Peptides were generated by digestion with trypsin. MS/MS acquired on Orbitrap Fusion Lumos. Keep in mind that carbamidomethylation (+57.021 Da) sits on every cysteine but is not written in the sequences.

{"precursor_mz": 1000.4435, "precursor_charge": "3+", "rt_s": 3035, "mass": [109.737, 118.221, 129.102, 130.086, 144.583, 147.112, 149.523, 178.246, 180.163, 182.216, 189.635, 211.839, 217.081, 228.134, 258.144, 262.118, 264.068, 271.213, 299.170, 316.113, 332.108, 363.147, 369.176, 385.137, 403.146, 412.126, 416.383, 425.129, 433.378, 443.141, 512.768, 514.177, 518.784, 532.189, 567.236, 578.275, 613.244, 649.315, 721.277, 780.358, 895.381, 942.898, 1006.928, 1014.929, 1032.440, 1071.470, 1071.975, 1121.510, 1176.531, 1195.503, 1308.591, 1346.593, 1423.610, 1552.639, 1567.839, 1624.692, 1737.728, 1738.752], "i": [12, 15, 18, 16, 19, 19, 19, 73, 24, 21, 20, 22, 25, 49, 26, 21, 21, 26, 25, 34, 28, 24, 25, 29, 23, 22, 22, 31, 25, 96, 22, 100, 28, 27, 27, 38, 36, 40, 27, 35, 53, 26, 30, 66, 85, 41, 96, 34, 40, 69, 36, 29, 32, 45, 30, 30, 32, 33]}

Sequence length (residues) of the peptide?
Peptide length = 27 residues.

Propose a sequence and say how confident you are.
- ESEDAVQVIGSFNAEDIYHDMATNTDK, 99%

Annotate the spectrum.
- 129.102: y1-H2O
- 130.086: y1-NH3
- 147.112: y1
- 217.081: b2
- 228.134: internal VQ
- 258.144: internal IGS
- 262.118: internal FN
- 299.170: internal AVQ
- 316.113: internal EDA
- 332.108: internal SED
- 403.146: internal SEDA
- 443.141: b4-H2O
- 514.177: b5-H2O
- 532.189: b5
- 578.275: y5
- 613.244: b6-H2O
- 649.315: y6
- 780.358: y7
- 895.381: y8
- 942.898: y16++
- 1014.929: y18++
- 1032.440: y9
- 1071.470: y19++
- 1071.975: y19++ 13C
- 1176.531: y21-NH3++
- 1195.503: y10
- 1308.591: y11
- 1423.610: y12
- 1552.639: y13
- 1737.728: y15

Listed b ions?
b2 and b5.

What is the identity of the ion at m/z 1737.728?
m/z 1737.728: y15, the last 15 residues (NAEDIYHDMATNTDK), charge 1+.